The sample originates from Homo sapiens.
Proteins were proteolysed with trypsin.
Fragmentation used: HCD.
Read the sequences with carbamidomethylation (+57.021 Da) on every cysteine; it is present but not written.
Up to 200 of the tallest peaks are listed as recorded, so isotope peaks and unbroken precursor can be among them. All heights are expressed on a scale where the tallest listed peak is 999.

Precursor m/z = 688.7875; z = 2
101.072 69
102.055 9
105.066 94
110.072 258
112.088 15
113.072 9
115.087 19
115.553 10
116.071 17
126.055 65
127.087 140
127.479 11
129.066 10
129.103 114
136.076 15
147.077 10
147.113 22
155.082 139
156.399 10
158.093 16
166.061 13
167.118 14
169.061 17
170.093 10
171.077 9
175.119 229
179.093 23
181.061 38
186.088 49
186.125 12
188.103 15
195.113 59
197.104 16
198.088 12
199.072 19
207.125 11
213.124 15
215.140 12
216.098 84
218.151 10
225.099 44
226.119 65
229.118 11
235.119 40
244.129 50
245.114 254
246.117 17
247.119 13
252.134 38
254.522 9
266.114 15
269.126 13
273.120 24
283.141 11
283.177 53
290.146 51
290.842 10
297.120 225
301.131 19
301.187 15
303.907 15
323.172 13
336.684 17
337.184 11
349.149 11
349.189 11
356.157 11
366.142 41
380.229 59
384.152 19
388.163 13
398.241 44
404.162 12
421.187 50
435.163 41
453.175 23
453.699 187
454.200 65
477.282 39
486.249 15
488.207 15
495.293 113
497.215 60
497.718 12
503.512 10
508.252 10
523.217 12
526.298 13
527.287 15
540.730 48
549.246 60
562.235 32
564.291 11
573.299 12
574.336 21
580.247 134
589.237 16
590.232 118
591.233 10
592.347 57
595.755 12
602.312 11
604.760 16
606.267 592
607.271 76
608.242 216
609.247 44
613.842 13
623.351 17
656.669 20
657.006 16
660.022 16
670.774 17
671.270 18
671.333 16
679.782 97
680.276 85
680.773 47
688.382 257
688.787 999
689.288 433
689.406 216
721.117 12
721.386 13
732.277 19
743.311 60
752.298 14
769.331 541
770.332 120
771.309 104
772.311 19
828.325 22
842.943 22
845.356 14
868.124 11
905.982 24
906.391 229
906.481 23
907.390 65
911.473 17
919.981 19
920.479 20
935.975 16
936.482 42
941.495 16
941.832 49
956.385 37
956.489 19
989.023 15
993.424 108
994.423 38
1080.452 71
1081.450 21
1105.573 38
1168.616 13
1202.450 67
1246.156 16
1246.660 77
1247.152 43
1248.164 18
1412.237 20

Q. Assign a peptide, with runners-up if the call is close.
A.
1. [Gln->pyro-Glu]-QGQSSHYGQMDR 0.99

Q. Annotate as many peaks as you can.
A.
101.072 → Imm-Q
110.072 → Imm-H
112.088 → Imm-R-NH3
136.076 → Imm-Y
158.093 → y1-NH3
169.061 → b2
175.119 → y1
186.088 → int. GQ
188.103 → int. QS-CO
197.104 → int. SH-CO
198.088 → int. QS-H2O
216.098 → int. QS
225.099 → int. SH
269.126 → a3
273.120 → y2-NH3
290.146 → y2
297.120 → b3
301.131 → int. HY
349.149 → int. YGQ
356.157 → a4
366.142 → b4-H2O
384.152 → b4
388.163 → int. SHY
404.162 → y3-NH3
421.187 → y3
453.175 → b5-H2O
453.699 → y7^2
454.200 → y7^2 isotope
488.207 → y8-H2O^2
497.215 → y8^2
497.718 → y8^2 isotope
540.730 → y9^2
549.246 → y4
580.247 → a6
589.237 → y5-NH3
590.232 → b6-H2O
591.233 → b6-H2O isotope
595.755 → y10-H2O^2
604.760 → y10^2
606.267 → y5
607.271 → y5 isotope
608.242 → b6
609.247 → b6 isotope
679.782 → p-H2O^2
688.787 → p^2
689.288 → p^2 isotope
743.311 → a7
752.298 → y6-NH3
769.331 → y6
770.332 → y6 isotope
771.309 → b7
772.311 → b7 isotope
828.325 → b8
906.391 → y7
907.390 → y7 isotope
956.385 → b9
993.424 → y8
994.423 → y8 isotope
1080.452 → y9
1081.450 → y9 isotope
1202.450 → b11

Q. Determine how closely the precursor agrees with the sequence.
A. Calculated m/z 688.7860 implies an error of +2.1 ppm.

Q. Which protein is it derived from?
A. Repetin (RPTN, Q6XPR3), residues 337 to 348.